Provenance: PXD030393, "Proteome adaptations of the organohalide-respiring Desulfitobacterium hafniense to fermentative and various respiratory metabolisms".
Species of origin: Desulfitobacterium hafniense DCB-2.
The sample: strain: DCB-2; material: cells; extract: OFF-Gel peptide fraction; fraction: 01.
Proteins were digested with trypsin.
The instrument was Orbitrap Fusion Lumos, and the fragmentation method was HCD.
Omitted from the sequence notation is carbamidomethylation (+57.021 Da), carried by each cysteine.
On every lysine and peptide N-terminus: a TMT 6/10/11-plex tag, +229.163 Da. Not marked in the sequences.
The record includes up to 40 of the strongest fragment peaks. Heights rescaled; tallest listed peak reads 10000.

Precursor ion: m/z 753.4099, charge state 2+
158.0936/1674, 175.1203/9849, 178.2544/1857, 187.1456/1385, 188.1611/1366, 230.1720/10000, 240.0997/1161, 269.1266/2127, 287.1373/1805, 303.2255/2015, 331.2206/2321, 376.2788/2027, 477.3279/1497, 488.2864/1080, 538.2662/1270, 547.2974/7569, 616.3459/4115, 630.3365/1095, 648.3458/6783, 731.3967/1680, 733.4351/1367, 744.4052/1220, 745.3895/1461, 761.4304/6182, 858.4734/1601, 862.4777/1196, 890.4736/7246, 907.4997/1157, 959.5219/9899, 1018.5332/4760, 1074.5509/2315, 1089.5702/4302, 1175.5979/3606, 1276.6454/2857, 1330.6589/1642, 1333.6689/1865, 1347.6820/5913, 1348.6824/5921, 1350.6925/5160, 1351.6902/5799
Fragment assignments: 158.0936 y1-NH3 | 175.1203 y1 | 230.1720 intact tag | 287.1373 y2-NH3 | 303.2255 a1 | 331.2206 b1 | 488.2864 y4 | 547.2974 b3 | 616.3459 y5 | 630.3365 b4-H2O | 648.3458 b4 | 733.4351 a5 | 744.4052 precursor-H2O++ | 745.3895 y6 | 761.4304 b5 | 858.4734 y7 | 862.4777 a6 | 890.4736 b6 | 959.5219 y8 | 1018.5332 b7 | 1074.5509 y9 | 1089.5702 b8 | 1175.5979 y10
Ranked matches:
  TTDTIEQAIER (confidence 0.99)
Chemical formula: C60[13C]4H109N16[15N]O24
Calculated mass: 1504.7936 Da
Precursor error: +7.7 ppm
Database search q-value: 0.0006
Taxon: Desulfitobacterium hafniense
Precursor neutral mass: 1504.805 Da
Specificity: one end was not made by the enzyme